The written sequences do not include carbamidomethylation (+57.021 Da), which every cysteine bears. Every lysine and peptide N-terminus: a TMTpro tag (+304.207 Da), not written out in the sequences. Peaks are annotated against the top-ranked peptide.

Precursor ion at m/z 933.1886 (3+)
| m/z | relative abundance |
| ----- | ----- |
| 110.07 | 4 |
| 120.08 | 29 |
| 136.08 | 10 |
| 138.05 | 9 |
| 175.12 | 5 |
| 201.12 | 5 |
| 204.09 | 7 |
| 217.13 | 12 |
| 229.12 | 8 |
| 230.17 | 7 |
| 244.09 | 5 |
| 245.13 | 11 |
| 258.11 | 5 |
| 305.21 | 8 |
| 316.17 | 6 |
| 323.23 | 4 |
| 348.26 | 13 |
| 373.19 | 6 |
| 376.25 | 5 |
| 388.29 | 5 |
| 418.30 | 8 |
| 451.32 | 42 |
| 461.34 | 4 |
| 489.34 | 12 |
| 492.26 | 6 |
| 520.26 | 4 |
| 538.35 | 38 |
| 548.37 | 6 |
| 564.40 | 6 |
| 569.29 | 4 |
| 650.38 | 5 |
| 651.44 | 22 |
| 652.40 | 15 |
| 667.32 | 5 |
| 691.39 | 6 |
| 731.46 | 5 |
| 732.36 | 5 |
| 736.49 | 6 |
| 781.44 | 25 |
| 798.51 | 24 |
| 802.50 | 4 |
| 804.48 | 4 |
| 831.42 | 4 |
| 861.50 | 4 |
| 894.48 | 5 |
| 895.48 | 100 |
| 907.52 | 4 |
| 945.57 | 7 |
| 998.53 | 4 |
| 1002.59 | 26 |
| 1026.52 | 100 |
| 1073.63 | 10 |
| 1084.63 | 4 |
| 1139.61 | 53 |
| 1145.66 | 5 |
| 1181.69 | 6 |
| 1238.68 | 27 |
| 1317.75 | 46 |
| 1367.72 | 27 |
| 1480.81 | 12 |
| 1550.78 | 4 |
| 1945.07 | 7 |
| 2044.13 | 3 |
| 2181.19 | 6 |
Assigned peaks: 451.32 -> y1 +K, 538.35 -> y2 +S, 651.44 -> y3 +L, 798.51 -> y4 +F, 945.57 -> y5 +F, 1002.59 -> y6 +G, 1073.63 -> y7 +A, 1317.75 -> y9 +PF, 376.25 -> b1 +A, 489.34 -> b2 +L, 652.40 -> b3 +Y, 781.44 -> b4 +E, 895.48 -> b5 +N, 1026.52 -> b6 +M, 1139.61 -> b7 +L, 1238.68 -> b8 +V, 1367.72 -> b9 +E, 1480.81 -> b10 +L, 348.26 -> a1, 461.34 -> a2, 998.53 -> a6, 201.12 -> LS internal, 217.13 -> PF-28 internal, 229.12 -> VE internal, 244.09 -> EN internal, 245.13 -> PF internal, 316.17 -> PFA internal, 373.19 -> PFAG internal, 520.26 -> PFAGF internal, 667.32 -> PFAGFF internal, 120.08 -> immonium F, 136.08 -> immonium Y, 305.21 -> tag ion
Peptide call: ALYENMLVELPFAGFFLSK (almost certain, 99%)
Modifications: only the fixed ones | Calculated mass: 2796.5421 Da | Bond coverage: 17 of 18 | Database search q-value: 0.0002 | Measured neutral mass: 2796.544 Da | Residues whose order the peaks leave open: P11-F12

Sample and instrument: The origin of the sample is Rattus norvegicus. Conditions of this sample: material: hippocampus; time: young adult (8 weeks old at start); tmt mix: ethanol gavage and water gavage rats; fraction: 22. Cleaved with trypsin. The instrument in this experiment was Q Exactive HF.